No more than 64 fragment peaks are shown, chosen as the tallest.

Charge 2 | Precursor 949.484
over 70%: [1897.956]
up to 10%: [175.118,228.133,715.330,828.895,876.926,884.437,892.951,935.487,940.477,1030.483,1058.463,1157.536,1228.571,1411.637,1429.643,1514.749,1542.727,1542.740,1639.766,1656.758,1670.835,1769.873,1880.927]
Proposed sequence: QVKLDEQLMEMQHLR, 90%
Mods: none
Molecular formula: C80H136N24O25S2
Intensity explained: 75%
Bonds covered: 5 of 14
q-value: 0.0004
Taxon: Homo sapiens
Ions assigned:
1897.956,prec
1769.873,y14
1542.740,y12
1411.637,y11-H2O
1670.835,y13
940.477,prec-H2O 2+
175.118,y1
228.133,b2
715.330,y11 2+
876.926,y14-NH3 2+
1429.643,y11

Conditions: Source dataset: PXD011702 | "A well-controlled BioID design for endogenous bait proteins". The sample analysed here came from Homo sapiens. Peptides were generated by digestion with trypsin. These spectra were measured on Q Exactive. Where isotope peaks gave a fragment's charge, it was converted to its singly charged m/z.